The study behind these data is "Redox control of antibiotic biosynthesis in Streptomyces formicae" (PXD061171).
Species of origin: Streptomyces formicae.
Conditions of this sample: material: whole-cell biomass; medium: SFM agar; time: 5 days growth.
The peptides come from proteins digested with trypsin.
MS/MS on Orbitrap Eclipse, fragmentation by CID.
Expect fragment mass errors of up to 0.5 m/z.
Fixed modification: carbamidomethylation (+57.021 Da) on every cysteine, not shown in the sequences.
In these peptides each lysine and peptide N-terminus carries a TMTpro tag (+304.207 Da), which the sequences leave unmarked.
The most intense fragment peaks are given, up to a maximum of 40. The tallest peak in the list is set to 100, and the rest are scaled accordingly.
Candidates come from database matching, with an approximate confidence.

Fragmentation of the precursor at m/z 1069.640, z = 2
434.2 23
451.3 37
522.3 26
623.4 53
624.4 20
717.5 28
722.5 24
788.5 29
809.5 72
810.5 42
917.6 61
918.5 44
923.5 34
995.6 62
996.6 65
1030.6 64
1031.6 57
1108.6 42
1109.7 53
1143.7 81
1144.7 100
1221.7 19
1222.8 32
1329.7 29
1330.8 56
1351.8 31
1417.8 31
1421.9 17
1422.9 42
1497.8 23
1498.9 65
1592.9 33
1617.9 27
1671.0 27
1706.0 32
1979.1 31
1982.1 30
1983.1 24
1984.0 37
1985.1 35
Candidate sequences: {"ELGLAEILWSVTAK": "near certain"}
Chemical formula: C87[13C]14H166N18[15N]4O27
Explained intensity: 50%
Backbone bonds with an ion: 11 of 13
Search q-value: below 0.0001
Source protein: Deacetylase (Secreted protein) (KY5_6402c, A0A291QHY7)
Position in protein: 191-204
Measured neutral mass: 2137.265 Da
Order not shown by the fragments: L2-L4
Annotated peaks: 434.2 b1 | 451.3 y1 | 522.3 y2 | 623.4 y3 | 624.4 y3 isotope | 717.5 b4 | 722.5 y4 | 788.5 b5 | 809.5 y5 | 810.5 y5 isotope | 917.6 b6 | 918.5 b6 isotope | 995.6 y6 | 1030.6 b7 | 1108.6 y7 | 1143.7 b8 | 1221.7 y8 | 1329.7 b9 | 1421.9 y10 | 1497.8 b11-H2O | 1671.0 b13-NH3